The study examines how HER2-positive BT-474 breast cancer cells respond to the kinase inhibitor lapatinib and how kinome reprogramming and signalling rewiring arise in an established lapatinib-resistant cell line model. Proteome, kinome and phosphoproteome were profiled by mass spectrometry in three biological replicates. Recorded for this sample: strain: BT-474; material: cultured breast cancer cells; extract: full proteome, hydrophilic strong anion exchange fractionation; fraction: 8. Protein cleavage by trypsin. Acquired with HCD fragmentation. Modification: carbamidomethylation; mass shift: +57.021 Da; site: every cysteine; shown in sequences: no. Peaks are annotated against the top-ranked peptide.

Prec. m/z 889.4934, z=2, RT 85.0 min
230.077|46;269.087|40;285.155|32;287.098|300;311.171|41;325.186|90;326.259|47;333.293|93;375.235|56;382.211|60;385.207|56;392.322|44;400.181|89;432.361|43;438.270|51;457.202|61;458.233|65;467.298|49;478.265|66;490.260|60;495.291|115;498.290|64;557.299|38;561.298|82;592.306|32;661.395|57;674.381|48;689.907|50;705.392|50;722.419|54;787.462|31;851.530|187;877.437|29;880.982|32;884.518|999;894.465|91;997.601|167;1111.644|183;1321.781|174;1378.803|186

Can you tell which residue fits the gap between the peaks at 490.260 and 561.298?
The residue mass of alanine (A) is 71.037, which matches the gap of 71.038.

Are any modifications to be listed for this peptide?
Yes: carbamylation on the N-terminus.

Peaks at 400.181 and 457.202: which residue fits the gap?
The difference is 57.021, which corresponds to glycine (G), residue mass 57.021.

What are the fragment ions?
  230.077 b2+
  269.087 b3-H2O+
  285.155 internal GGLG
  287.098 b3+
  325.186 internal PLN
  375.235 y3+
  382.211 internal GPLN
  400.181 b4+
  438.270 internal PLNI
  457.202 b5+
  490.260 y4+
  561.298 y5+
  661.395 y12++
  674.381 y6+
  689.907 y13++
  787.462 y7+
  877.437 b9-NH3+
  880.982 parent-NH3++
  884.518 y8+
  894.465 b9+
  997.601 y9+
  1111.644 y10+
  1321.781 y12+
  1378.803 y13+

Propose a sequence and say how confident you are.
[Carbamyl]-EGGLGPLNIPLLADVTR
Conf.: 0.99

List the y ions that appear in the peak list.
y3, y4, y5, y6, y7, y8, y9, y10, y12 and y13.

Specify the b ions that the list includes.
b2, b3, b4, b5 and b9.

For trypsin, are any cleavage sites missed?
There are none.